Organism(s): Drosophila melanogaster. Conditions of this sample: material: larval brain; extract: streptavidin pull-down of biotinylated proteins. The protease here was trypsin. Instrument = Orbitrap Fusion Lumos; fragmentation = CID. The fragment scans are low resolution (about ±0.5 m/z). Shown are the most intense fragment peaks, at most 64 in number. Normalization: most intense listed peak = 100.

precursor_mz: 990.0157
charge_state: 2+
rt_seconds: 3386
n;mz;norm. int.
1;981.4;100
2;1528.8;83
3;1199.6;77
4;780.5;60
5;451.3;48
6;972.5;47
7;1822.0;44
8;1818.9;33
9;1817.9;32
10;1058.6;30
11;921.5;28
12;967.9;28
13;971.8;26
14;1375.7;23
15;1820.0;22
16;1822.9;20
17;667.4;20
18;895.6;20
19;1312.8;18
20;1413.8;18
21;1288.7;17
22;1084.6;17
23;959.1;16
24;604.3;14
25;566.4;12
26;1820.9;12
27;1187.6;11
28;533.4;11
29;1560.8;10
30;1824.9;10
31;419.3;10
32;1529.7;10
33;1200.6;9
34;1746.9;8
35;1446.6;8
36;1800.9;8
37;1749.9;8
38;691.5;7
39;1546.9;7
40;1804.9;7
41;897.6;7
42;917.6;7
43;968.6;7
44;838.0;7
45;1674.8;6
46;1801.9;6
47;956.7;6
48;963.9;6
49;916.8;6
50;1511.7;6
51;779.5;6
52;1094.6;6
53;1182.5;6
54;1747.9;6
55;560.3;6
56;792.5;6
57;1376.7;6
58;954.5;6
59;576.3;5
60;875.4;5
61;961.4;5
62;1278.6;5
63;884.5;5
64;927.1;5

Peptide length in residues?
Residue count: 12.

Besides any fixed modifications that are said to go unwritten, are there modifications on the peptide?
Yes. Mods: a TMTpro tag on the N-terminus and a TMTpro tag on K12.

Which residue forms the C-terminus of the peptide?
Lysine, i.e. K.

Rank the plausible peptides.
(+304.21)-NNASTEYDLTDK(+304.21) [confident]

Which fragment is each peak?
981.4 p-H2O++, 1528.8 b_11, 1199.6 b_8, 780.5 y_4, 451.3 y_1, 1058.6 y_6, 921.5 b_6, 1375.7 y_9, 667.4 y_3, 895.6 y_5, 1312.8 b_9, 1413.8 b_10, 1288.7 y_8, 1084.6 b_7, 604.3 b_3, 566.4 y_2, 1187.6 y_7, 533.4 b_2, 1560.8 y_11, 419.3 b_1, 1529.7 b_11 13C, 1200.6 b_8 13C, 1446.6 y_10, 691.5 b_4, 1511.7 b_11-NH3, 1182.5 b_8-NH3, 792.5 b_5, 1376.7 y_9 13C, 576.3 a_3

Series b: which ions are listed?
b1, b2, b3, b4, b5, b6, b7, b8, b9, b10 and b11.

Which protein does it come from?
Large ribosomal subunit protein uL3 (RpL3, O16797), residues 301 to 312 (not unique: other genes encoding it, 2).